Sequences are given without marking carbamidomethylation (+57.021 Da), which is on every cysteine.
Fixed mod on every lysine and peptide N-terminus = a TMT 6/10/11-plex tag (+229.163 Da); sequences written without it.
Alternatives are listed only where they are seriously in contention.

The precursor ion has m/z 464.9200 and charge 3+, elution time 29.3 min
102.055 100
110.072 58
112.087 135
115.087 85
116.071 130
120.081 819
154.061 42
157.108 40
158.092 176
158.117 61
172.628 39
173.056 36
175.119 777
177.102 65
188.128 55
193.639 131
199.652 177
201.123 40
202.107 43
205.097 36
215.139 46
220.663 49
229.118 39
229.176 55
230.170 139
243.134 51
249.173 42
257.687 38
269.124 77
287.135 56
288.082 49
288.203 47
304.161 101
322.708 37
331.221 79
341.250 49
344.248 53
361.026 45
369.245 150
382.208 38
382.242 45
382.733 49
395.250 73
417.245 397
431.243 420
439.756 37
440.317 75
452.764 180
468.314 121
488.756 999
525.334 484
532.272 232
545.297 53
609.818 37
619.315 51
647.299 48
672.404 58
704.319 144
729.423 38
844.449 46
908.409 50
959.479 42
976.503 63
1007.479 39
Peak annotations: 175.119 [y1 +R] | 304.161 [y2 +E] | 417.245 [y3 +L] | 532.272 [y4 +D] | 647.299 [y5 +N(deam)] | 704.319 [y6 +G] | 908.409 [y8 +GF] | 1007.479 [y9 +V] | 193.639 [b1²⁺ +R] | 431.243 [b6²⁺] | 976.503 [b7 +D] | 488.756 [b7²⁺] | 545.297 [b8²⁺ +L] | 609.818 [b9²⁺ +E] | 157.108 [y1-H2O] | 158.092 [y1-NH3] | 287.135 [y2-NH3] | 468.314 [b2-NH3] | 525.334 [b3-NH3] | 672.404 [b4-NH3] | 729.423 [b5-NH3] | 844.449 [b6-NH3] | 959.479 [b7-NH3] | 173.056 [int(GN(deam))] | 177.102 [int(GF-CO)] | 201.123 [int(DL-CO)] | 205.097 [int(GF)] | 215.139 [int(LE-CO)] | 229.118 [int(DL)] | 243.134 [int(LE)] | 288.082 [int(GN(deam)D)] | 102.055 [immonium E] | 112.087 [immonium R-NH3] | 120.081 [immonium F] | 230.170 [intact tag]
Hits:
- RVGFGN(deam)DLER - 0.99
Molecular formula: C57[13C]4H98N17[15N]O19
Theoretical neutral mass: 1391.7360 Da
Precursor mass error: +1.5 ppm
From protein: Myomesin-3 (Myom3, A2ABU4)
Position in protein: 101-110
Measured neutral mass: 1391.738 Da

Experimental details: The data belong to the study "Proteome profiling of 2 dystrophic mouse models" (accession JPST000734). Sample origin: Mus musculus. Conditions of this sample: strain: C57BL/6 background; material: tibialis anterior muscle; health: mixed: healthy and Duchenne muscular dystrophy models; multiplexed genotypes: wild type, mdx, mdx52 (3 mice each); fraction: IEF fraction 56. Protein digestion was performed with trypsin. The mass spectrometer used was Q Exactive, with HCD as the fragmentation method.